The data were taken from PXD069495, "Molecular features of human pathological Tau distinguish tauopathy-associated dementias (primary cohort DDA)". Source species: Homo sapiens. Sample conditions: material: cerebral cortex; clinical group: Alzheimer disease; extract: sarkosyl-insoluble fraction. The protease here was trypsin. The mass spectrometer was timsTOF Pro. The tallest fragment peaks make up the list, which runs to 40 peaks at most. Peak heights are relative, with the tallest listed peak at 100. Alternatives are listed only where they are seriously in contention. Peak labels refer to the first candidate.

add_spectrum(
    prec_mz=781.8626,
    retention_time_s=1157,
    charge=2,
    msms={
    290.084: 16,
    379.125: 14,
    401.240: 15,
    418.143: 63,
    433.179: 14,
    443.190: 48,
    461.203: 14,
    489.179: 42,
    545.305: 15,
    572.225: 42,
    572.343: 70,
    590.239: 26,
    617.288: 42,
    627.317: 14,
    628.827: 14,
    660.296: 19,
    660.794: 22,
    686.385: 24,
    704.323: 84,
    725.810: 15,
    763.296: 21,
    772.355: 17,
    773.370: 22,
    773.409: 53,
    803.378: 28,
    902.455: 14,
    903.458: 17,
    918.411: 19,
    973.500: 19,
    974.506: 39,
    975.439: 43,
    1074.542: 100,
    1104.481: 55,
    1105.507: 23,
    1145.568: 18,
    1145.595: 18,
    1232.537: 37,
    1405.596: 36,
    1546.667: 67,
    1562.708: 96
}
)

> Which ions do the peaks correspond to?
* 572.343 = y5+
* 686.385 = y6+ +N
* 773.409 = y7+ +S
* 902.455 = y8+ +E
* 973.500 = y9+ +A
* 1074.542 = y10+ +T
* 1145.568 = y11+ +A
* 290.084 = b2+ +C(+71.04)D
* 418.143 = b3+ +Q
* 489.179 = b4+ +A
* 1562.708 = prec+

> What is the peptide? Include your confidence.
C(+71.04)DQATAESNPVTQK
Est. probability: 99%

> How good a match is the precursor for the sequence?
The m/z should be 781.8594 in theory, so the error is +4.1 ppm.

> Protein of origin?
Zinc finger ZZ-type and EF-hand domain-containing protein 1 (ZZEF1, O43149), residues 2553 to 2566.

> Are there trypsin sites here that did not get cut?
None were missed.

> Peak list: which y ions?
y5, y6, y7, y8, y9, y10 and y11.